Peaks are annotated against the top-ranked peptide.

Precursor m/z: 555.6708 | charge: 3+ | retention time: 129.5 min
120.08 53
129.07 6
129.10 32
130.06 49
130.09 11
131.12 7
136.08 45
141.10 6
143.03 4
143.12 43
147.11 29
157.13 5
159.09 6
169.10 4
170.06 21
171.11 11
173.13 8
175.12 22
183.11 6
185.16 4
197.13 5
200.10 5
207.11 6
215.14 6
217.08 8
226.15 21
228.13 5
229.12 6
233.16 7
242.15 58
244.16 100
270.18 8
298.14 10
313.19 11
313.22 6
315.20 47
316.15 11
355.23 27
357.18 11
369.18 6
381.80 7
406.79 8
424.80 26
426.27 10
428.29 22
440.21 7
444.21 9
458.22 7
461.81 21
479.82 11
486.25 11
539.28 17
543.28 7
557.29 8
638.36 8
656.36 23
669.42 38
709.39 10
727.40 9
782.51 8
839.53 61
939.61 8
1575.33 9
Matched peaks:
147.11 y1
244.16 y2
315.20 y3
428.29 y4
669.42 y6
782.51 y7
839.53 y8
129.07 b2
242.15 b3
357.18 b4
458.22 b5
557.29 b6
656.36 b7
727.40 b8
129.10 y1-H2O
130.09 y1-NH3
226.15 y2-H2O
440.21 b5-H2O
539.28 b6-H2O
638.36 b7-H2O
709.39 b8-H2O
141.10 AP-CO internal
143.12 GI-CO internal
169.10 AP internal
171.11 GI internal
217.08 DT internal
228.13 AVG internal
229.12 ID internal
270.18 VVA internal
298.14 DTV-H2O internal
313.19 QLA internal
316.15 DTV internal
355.23 LLQ internal
426.27 LQLA internal
Proposed peptide: AGIDTVVAVGLLQLAPK
Posterior probability: 99%
Not ruled out: -
Modifications: none; Molecular formula: C76H133N19O22; Residues the ladder does not order: A1-G2, L12-Q13

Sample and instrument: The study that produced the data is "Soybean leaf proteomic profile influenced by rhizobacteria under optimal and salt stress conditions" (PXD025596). Biological source: Glycine max. Sample details: material: leaf; setting: growth chamber, vermiculite; time: 28 days after planting. Digested with trypsin. The data come from Q Exactive HF.